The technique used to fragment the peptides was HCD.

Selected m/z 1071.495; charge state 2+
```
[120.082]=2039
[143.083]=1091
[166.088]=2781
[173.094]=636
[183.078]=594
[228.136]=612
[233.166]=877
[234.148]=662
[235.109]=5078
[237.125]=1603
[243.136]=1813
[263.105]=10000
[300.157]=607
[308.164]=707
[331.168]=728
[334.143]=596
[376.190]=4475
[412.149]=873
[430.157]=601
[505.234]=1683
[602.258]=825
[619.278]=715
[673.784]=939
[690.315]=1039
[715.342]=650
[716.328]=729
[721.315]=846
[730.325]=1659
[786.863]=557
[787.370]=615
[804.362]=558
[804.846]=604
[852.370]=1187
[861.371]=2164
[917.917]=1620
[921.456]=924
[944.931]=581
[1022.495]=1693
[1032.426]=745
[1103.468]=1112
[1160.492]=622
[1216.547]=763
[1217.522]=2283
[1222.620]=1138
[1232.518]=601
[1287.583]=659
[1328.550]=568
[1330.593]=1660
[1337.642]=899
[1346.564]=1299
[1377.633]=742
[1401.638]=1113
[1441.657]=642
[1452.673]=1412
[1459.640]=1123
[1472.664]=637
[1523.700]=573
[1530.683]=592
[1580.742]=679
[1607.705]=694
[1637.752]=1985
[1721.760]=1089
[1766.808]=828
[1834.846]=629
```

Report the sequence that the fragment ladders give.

Neutral precursor mass: 2140.975 Da, from m/z 1071.495 at charge 2+.

Reading from the C-terminal end, the y series starts at water plus a proton (19.018):
y1 166.088: +147.070 = F
y2 237.125: +71.037 = A
y3 308.164: +71.039 = A
y ion 921.456: +613.292 = a gap of unknown composition
y ion 1022.495: +101.039 = T
y ion 1222.620: +200.125 = a gap that may be L/I + S, or T + V (this step gives no order)
y ion 1337.642: +115.022 = D
y ion 1452.673: +115.031 = D
y ion 1523.700: +71.027 = A
y ion 1637.752: +114.052 = a gap consistent with N, or G + G
y ion 1766.808: +129.056 = E
Subtract the last y ion from the whole peptide (MH+): 375.17 = a gap of unknown composition

The b series is read from the N-terminus and starts from a proton (1.007):
b2 263.105: +262.098 = a gap that may be D + F, or M + M (this step gives no order)
b3 376.190: +113.085 = L/I
b4 505.234: +129.044 = E
b ion 619.278: +114.044 = a gap consistent with N, or G + G
b ion 690.315: +71.037 = A
b ion 1377.633: +687.318 = a gap of unknown composition
b ion 1607.705: +230.072 = a gap that may be D + D, or E + T (this step gives no order)

Across the two ladders, b 1377.633 to the complement of y 921.456: 156.10 = R
Across the two ladders, b 1607.705 to the complement of y 308.164: 227.12 = a gap that may be A + R, or L/I + N, or Q + V (this step gives no order)

Result: [262.098 Da]LE[114.044 Da]ADD[200.125 Da]TR[230.072 Da][227.12 Da]AAF, incomplete where a mass is shown. I and L are not distinguished.

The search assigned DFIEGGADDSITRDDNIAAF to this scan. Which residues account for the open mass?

262.098: DF, 262.095 by calculation
114.044: GG, 114.043 by calculation
200.125: SI, 200.116 by calculation
230.072: DD, 230.054 by calculation
227.12: NI, 227.127 by calculation
The peptide's calculated mass is 2140.955 Da.

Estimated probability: 0.99
Ion assignments:
m/z 166.088: y1+
m/z 237.125: y2+
m/z 308.164: y3+
m/z 921.456: y8+
m/z 1022.495: y9+
m/z 1222.620: y11+
m/z 1337.642: y12+
m/z 1452.673: y13+
m/z 1523.700: y14+
m/z 1580.742: y15+
m/z 1637.752: y16+
m/z 1766.808: y17+
m/z 263.105: b2+
m/z 376.190: b3+
m/z 505.234: b4+
m/z 619.278: b6+
m/z 690.315: b7+
m/z 1377.633: b13+
m/z 1607.705: b15+
m/z 861.371: b16++
m/z 917.917: b17++
m/z 852.370: b16-H2O++
m/z 944.931: b18-NH3++
m/z 235.109: a2+
m/z 143.083: internal AA
m/z 228.136: internal NI
m/z 243.136: internal IE
m/z 300.157: internal IEG
m/z 120.082: imm(F)